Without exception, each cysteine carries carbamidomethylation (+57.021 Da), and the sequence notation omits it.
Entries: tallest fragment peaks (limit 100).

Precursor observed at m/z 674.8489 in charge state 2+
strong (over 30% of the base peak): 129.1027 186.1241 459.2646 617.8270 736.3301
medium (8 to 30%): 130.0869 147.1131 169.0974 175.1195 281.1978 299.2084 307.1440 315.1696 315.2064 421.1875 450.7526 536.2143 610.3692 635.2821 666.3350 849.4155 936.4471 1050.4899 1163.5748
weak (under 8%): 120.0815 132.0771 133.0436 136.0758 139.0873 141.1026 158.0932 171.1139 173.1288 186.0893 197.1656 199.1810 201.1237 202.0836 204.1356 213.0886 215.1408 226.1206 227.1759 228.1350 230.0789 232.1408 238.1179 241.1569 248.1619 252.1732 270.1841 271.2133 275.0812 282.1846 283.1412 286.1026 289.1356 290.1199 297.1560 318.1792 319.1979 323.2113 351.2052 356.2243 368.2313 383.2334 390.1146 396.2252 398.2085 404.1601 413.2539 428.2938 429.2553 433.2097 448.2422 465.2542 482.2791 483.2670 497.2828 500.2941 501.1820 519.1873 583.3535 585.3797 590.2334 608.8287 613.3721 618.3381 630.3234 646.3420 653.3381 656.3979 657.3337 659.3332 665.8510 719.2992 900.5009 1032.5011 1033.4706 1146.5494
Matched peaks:
y1 +K 147.1131
y2 +C 307.1440
y3 +N 421.1875
y4 +D 536.2143
y5 +V 635.2821
y6 +T 736.3301
y7 +I 849.4155
y8 +S 936.4471
y9 +N 1050.4899
y10 +I 1163.5748
y11 2+ +K 646.3420
b2 +GK 186.1241
b3 +I 299.2084
b4 +N 413.2539
b6 +SI 613.3721
y1-H2O 129.1027
y1-NH3 130.0869
y2-H2O 289.1356
y2-NH3 290.1199
y3-NH3 404.1601
y4-NH3 519.1873
y6-NH3 719.2992
y9-NH3 1033.4706
y10-NH3 1146.5494
b2-NH3 169.0974
b3-H2O 281.1978
b3-NH3 282.1846
b4-NH3 396.2252
a3 271.2133
prec-NH3 2+ 666.3350
SI-CO internal 173.1288
SI internal 201.1237
NS internal 202.0836
IT internal 215.1408
IN internal 228.1350
DN internal 230.0789
NC internal 275.0812
INS-H2O internal 297.1560
INS internal 315.1696
imm. C(cam) 133.0436
Suggested sequence: GKINSITVDNCK
P(correct): 0.99
Calculated monoisotopic mass: 1347.6816 Da
Precursor mass error: +1.2 ppm
Intensity explained: 63%
Bond coverage: 11 of 11
Source protein: Adenylyl cyclase-associated protein 1 (CAP1, Q01518)
Position in protein: 365-376
Protein's organism: Homo sapiens
Neutral mass: 1347.683 Da
Stretches of unproven order: none

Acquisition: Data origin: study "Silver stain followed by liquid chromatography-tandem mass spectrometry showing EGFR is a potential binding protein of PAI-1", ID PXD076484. The sample material stems from Homo sapiens. Conditions of this sample: strain: Panc-1; material: pancreatic ductal adenocarcinoma cells; treatment: pull-down with bait Flag-PAI-1; extract: anti-Flag immunoprecipitate. Protease for the digest: trypsin. The measurements used Q Exactive Plus as the mass spectrometer and HCD for fragmentation.